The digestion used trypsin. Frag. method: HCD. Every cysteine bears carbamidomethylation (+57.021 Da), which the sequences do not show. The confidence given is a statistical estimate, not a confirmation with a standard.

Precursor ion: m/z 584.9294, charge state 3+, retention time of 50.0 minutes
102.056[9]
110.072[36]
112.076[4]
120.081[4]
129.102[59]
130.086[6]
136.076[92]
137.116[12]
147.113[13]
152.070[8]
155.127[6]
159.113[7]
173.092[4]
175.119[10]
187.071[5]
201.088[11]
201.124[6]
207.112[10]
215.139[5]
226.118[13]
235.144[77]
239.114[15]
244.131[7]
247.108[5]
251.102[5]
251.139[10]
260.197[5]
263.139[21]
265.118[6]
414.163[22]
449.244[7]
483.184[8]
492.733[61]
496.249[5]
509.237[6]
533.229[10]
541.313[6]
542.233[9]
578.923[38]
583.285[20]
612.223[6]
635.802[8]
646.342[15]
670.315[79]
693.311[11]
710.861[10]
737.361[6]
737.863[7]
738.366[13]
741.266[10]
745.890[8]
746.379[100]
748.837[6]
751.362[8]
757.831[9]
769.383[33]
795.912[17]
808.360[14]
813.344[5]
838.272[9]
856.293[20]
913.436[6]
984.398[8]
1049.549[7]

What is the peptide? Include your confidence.
- HTEN(deam)EEDKVSSSSFR (high)

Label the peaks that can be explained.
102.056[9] immonium E
110.072[36] immonium H
112.076[4] none
120.081[4] immonium F
129.102[59] none
130.086[6] none
136.076[92] none
137.116[12] none
147.113[13] none
152.070[8] none
155.127[6] none
159.113[7] none
173.092[4] none
175.119[10] y1
187.071[5] none
201.088[11] none
201.124[6] none
207.112[10] none
215.139[5] none
226.118[13] none
235.144[77] none
239.114[15] b2
244.131[7] none
247.108[5] none
251.102[5] none
251.139[10] none
260.197[5] none
263.139[21] none
265.118[6] none
414.163[22] none
449.244[7] y8++
483.184[8] b4
492.733[61] none
496.249[5] y4
509.237[6] none
533.229[10] b9-H2O++
541.313[6] none
542.233[9] b9++
578.923[38] parent-H2O+++
583.285[20] y5
612.223[6] b5
635.802[8] y11++
646.342[15] none
670.315[79] y6
693.311[11] y12++
710.861[10] none
737.361[6] none
737.863[7] none
738.366[13] none
741.266[10] b6
745.890[8] none
746.379[100] none
748.837[6] y13-H2O++
751.362[8] y7-H2O
757.831[9] y13++
769.383[33] y7
795.912[17] none
808.360[14] y14++
813.344[5] none
838.272[9] b7-H2O
856.293[20] b7
913.436[6] none
984.398[8] b8
1049.549[7] none

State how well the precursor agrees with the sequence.
Using the theoretical m/z of 584.9272, one obtains an error of +3.7 ppm.

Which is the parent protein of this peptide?
Bifunctional coenzyme A synthase (COASY, Q13057), residues 323 to 337.

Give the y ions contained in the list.
y1, y4, y5, y6, y7, y8, y11, y12, y13 and y14.

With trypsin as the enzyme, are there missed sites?
1: after K8.